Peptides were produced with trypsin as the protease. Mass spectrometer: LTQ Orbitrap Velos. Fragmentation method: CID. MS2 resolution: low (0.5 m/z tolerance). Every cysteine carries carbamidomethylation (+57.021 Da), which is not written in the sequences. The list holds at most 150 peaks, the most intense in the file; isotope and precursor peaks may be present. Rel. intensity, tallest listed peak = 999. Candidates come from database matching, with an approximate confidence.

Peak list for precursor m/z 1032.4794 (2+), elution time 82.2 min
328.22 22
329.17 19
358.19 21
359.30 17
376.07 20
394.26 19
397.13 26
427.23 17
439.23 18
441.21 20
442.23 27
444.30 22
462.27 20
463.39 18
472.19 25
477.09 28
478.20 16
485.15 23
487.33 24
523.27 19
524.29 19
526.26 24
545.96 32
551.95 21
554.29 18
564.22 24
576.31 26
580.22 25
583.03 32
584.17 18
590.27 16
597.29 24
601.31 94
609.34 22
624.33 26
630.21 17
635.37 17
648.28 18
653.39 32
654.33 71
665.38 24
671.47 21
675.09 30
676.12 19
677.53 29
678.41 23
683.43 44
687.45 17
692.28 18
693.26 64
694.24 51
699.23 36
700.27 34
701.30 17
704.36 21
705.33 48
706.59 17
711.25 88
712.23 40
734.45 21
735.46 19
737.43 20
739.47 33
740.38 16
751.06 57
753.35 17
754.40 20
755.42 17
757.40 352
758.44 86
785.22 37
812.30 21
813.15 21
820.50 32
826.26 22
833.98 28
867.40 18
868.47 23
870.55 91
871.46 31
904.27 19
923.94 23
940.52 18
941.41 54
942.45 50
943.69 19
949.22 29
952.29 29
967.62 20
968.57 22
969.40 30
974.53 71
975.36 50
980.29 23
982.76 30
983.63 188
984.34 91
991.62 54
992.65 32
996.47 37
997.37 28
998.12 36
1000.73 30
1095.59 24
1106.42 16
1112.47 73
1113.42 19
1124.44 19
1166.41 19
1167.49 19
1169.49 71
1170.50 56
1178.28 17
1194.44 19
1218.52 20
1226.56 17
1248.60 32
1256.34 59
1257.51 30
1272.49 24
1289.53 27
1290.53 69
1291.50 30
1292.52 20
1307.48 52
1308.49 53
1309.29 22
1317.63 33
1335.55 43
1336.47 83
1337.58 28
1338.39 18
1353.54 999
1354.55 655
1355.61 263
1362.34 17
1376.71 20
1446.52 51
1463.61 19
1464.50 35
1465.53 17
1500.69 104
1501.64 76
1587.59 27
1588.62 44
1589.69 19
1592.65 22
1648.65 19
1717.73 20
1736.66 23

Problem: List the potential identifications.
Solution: MEDTSFPSGGNAIGVNSASSK[Label:13C(6)15N(2)]
Confidence in the match: 99%
Competing matches: none

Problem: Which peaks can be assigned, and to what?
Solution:
ion	m/z
b3	376.07
b4	477.09
y5	487.33
b5	564.22
y6	601.31
b6-H2O	693.26
b6	711.25
b6 13C	712.23
y8	757.40
y8 13C	758.44
y9	870.55
y9 13C	871.46
y10	941.41
b9	952.29
y12	1112.47
y12 13C	1113.42
y13	1169.49
y13 13C	1170.50
b13-H2O	1289.53
b13-NH3	1290.53
b13-NH3 13C	1291.50
b13	1307.48
b13 13C	1308.49
y15-H2O	1335.55
a14 or y15-NH3	1336.47
y15	1353.54
y15 13C	1354.55
b15-NH3	1446.52
y16	1500.69
y16 13C	1501.64
b18-H2O	1717.73

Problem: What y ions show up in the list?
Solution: y5, y6, y8, y9, y10, y12, y13, y15 and y16.

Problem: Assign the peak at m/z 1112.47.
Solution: Ion: y12. m/z: 1112.47. Corresponds to the last 12 residues (GNAIGVNSASSK), charge 1+.